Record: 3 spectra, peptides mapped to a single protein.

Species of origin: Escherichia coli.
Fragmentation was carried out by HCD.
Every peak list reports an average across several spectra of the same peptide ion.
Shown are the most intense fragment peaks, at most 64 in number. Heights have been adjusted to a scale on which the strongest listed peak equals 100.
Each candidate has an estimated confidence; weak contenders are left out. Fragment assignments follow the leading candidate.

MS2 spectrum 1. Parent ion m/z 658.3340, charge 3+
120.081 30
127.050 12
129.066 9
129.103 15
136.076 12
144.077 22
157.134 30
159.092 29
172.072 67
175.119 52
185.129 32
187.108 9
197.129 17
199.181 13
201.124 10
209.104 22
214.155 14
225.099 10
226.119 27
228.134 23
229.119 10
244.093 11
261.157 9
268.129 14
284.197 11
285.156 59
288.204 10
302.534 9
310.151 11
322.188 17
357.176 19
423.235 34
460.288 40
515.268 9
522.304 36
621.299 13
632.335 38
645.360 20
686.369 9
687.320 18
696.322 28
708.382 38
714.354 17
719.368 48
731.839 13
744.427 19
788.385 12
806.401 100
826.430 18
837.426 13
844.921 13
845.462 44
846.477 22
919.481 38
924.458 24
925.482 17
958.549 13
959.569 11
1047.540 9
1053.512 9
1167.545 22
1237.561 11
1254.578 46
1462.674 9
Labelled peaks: 120.08: imm(F), 144.08: a2, 157.13: int. LA-CO, 159.09: imm(W), 172.07: b2, 175.12: y1, 185.13: int. LA, 201.12: int. VT, 209.10: int. AH, 225.10: int. HS, 244.09: int. NE, 268.13: b3-NH3, 284.20: int. GII, 285.16: b3, 322.19: y2, 423.24: y3, 522.30: y4, 687.32: y11-H2O²⁺, 696.32: y11²⁺, 708.38: y5, 731.84: y12²⁺, 788.39: y13²⁺, 837.43: y6, 844.92: y14²⁺, 924.46: y7, 1167.55: y9, 1237.56: y10-NH3, 1254.58: y10, 1462.67: y12
Candidate sequences:
* NGIILAHSNESEWVTFR	0.99

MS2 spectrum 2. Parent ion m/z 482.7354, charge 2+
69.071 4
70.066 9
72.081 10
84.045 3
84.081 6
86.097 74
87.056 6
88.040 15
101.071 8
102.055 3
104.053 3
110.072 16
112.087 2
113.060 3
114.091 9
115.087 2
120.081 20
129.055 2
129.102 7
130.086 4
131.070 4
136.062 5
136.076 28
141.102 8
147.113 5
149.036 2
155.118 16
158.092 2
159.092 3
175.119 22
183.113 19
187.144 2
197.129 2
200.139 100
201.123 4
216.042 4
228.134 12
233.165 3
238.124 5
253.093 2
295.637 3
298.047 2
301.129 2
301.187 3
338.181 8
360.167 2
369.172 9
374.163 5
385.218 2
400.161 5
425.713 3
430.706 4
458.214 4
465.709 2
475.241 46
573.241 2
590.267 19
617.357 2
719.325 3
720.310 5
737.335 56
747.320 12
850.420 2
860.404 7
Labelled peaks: 86.10: imm(L/I), 87.06: a1, 88.04: imm(D), 110.07: imm(H), 112.09: imm(R-NH3), 120.08: imm(F), 136.08: imm(Y), 158.09: y1-NH3, 175.12: y1, 200.14: a2, 228.13: b2, 253.09: int. DH, 295.64: y4²⁺, 301.13: int. HY, 338.18: y2, 360.17: y5-H2O²⁺, 369.17: y5²⁺, 400.16: int. FDH, 425.71: y6²⁺, 458.21: y3-NH3, 475.24: y3, 573.24: y4-NH3, 590.27: y4, 719.33: y5-H2O, 720.31: y5-NH3, 737.34: y5, 850.42: y6
Candidate sequences:
* NIFDHYR	0.99

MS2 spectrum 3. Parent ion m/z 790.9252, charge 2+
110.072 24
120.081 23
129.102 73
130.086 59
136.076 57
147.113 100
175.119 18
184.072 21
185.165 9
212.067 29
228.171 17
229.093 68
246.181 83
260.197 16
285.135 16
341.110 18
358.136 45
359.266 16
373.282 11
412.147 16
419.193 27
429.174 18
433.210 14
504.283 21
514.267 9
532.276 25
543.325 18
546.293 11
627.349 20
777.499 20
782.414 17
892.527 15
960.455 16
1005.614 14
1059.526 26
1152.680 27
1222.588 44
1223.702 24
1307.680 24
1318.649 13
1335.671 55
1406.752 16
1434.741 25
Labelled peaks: 120.08: imm(F), 129.10: y1-H2O, 130.09: y1-NH3, 136.08: imm(Y), 147.11: y1, 212.07: b2-NH3, 228.17: y2-H2O, 229.09: b2, 246.18: y2, 341.11: b3-NH3, 358.14: b3, 359.27: y3, 412.15: b4-NH3, 429.17: b4, 777.50: y6, 782.41: prec-NH3²⁺, 892.53: y7, 960.46: b8, 1005.61: y8, 1059.53: b9, 1152.68: y9, 1222.59: b10, 1307.68: a11, 1318.65: b11-NH3, 1335.67: b11, 1406.75: a12, 1434.74: b12
Candidate sequences:
* NNEAFLDRVYIVK	0.99

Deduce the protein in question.
Serine/threonine kinase YeaG (yeaG, P0ACY3).

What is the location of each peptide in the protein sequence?
NIFDHYR (2-8), NGIILAHSNESEWVTFR (296-312), NNEAFLDRVYIVK (316-328).

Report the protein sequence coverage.
Covered residues: 37/644 (6%).